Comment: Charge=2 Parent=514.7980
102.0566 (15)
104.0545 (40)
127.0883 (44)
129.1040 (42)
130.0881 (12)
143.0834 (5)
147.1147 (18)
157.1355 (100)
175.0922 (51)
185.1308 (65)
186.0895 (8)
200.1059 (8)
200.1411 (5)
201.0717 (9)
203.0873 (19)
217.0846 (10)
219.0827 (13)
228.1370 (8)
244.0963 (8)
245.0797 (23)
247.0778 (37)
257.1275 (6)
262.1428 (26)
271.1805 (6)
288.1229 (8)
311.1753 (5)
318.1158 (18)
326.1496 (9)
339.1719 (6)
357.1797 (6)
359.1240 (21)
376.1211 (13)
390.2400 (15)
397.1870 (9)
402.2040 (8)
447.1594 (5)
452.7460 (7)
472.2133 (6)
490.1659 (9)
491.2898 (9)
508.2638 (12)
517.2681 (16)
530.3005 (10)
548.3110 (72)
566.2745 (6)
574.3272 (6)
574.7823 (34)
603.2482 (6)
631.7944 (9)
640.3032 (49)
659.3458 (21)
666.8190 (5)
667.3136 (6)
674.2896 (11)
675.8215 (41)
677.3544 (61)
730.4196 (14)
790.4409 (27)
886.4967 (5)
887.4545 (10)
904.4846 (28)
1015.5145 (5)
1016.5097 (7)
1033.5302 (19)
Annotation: 147.1147 = y1 +K; 574.3272 = y6; 730.4196 = y8 +GV; 143.0834 = b2 +AA; 200.1059 = b3 +G; 129.1040 = y1-H2O; 130.0881 = y1-NH3; 200.1411 = y2-H2O
Call: AAGVGVAVAN[+0.9840]AK (70%)
Measured neutral mass: 1027.581 Da

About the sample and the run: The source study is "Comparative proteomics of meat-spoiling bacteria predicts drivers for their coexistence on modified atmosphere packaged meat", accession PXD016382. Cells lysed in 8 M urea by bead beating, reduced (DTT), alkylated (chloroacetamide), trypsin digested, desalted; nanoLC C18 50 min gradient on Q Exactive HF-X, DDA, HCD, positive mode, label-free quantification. The sample: material: bacterial cells; medium: meat simulation medium; time: exponential growth phase. Proteins were subjected to digestion with trypsin. Run on Q Exactive HF-X, fragmented with HCD.